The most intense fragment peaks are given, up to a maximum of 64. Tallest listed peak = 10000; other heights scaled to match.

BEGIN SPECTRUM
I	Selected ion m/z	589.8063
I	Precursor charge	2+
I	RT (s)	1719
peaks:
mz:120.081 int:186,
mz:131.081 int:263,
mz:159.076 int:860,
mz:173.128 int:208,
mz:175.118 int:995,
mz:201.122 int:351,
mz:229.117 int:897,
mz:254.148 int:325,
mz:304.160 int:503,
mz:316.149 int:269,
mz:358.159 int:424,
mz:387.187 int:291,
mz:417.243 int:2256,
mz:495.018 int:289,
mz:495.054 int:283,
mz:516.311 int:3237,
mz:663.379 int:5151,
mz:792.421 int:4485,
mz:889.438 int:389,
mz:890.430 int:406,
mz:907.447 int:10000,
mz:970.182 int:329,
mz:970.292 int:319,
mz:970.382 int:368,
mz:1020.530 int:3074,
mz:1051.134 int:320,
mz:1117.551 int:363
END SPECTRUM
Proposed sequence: ASLDEFVLER
Conf.: near certain, 99%
Not ruled out: none
Theoretical neutral mass: 1177.5979 Da; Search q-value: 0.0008; Protein: Uncharacterized protein (SS50377_13498, V6LZX8); Location: 318-327; Species: Spironucleus salmonicida; Residues whose order the peaks leave open: A1-S2
Fragment assignments:
F immonium: 120.081
a2: 131.081
b2: 159.076
internal SL-CO: 173.128
y1: 175.118
internal SL: 201.122
internal LD: 229.117
b3-H2O: 254.148
y2: 304.160
internal SLD: 316.149
internal LDE: 358.159
b4: 387.187
y3: 417.243
y4: 516.311
y5: 663.379
y6: 792.421
y7-H2O: 889.438
y7: 907.447
y8: 1020.530

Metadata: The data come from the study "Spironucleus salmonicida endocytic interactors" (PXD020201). Species: Spironucleus salmonicida. Recorded for this sample: extract: native anti-HA co-immunoprecipitation eluate. Enzyme used for proteolysis: trypsin. Recorded on Orbitrap Fusion Lumos.